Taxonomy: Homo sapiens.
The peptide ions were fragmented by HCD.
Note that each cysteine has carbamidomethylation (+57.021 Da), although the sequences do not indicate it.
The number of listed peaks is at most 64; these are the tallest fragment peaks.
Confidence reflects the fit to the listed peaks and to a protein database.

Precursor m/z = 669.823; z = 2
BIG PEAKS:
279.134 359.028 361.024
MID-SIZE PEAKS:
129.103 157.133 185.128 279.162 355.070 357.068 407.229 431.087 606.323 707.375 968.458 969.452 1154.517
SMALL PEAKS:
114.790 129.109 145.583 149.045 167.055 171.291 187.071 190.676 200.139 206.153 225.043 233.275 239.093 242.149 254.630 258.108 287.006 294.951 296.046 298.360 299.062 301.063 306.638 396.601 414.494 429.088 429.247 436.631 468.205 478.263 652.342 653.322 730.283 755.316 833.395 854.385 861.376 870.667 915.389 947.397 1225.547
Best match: LAGENM[+15.9949]TGAAKPY (high, 99%)
Modifications: oxidation on M6
Elemental formula: C57H91N15O20S
Explained intensity: 47%
Bonds covered: 9 of 12
Organism: Homo sapiens
Observed mass: 1337.631 Da
Residues whose order the peaks leave open: N5-M6, G8-A9, P12-Y13
Identified fragments:
279.13	y2
157.13	a2
1154.52	y11
407.23	y3
185.13	b2
707.38	y7
606.32	y6
968.46	y9
200.14	internal AK
478.26	y4
1225.55	y12
242.15	b3
861.38	b9
915.39	b10-17
468.21	b5-17
258.11	internal AGE
187.07	internal GE